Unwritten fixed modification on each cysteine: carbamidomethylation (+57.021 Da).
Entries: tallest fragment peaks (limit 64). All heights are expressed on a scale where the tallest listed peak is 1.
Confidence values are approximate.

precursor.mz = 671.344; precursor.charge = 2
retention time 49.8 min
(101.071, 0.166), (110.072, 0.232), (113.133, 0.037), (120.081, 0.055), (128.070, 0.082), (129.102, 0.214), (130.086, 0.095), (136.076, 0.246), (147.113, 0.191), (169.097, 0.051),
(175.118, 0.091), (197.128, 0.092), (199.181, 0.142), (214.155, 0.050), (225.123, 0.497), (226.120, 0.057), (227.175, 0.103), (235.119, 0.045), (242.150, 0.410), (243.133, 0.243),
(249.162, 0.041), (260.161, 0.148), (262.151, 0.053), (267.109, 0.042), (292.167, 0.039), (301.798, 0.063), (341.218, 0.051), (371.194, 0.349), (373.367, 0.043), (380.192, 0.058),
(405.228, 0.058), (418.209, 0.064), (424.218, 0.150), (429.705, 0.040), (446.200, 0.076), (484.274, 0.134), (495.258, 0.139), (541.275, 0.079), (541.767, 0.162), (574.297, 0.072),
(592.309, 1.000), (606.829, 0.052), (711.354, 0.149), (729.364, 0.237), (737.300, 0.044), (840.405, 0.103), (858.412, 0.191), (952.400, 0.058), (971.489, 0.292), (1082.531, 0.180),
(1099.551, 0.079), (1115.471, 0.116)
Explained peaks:
  101.07 immonium Q
  110.07 immonium H
  129.10 y1-H2O
  130.09 y1-NH3
  136.08 immonium Y
  147.11 y1
  169.10 internal PA
  214.16 internal IQ-CO
  225.12 b2-H2O
  226.12 internal PAG
  235.12 internal HP
  242.15 internal IQ
  243.13 b2
  267.11 internal EH
  292.17 y2-H2O
  371.19 b3
  380.19 internal IEH
  424.22 y4
  429.71 y8++
  446.20 internal PAGGY
  484.27 b4
  495.26 y5
  541.28 y10-H2O++
  541.77 y10-NH3++
  592.31 y6
  606.83 y11++
  729.36 y7
  840.41 y8-H2O
  858.41 y8
  971.49 y9
  1082.53 y10-NH3
  1099.55 y10
Sequence: [Acetyl]-SIQIEHPAGGYK (confidence 99%)
Formula: C60H92N16O19
Bond coverage: 9 of 11
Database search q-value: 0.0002
Protein match: Retinoid isomerohydrolase (Rpe65, Q91ZQ5)
Organism: Mus musculus
Residues the ladder does not order: G9-Y11

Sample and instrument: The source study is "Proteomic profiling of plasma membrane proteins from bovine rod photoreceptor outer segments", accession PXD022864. Species listed for the study: Bos taurus and Mus musculus. Enzymatic digestion was performed using trypsin. Run on Q Exactive HF, fragmented with HCD.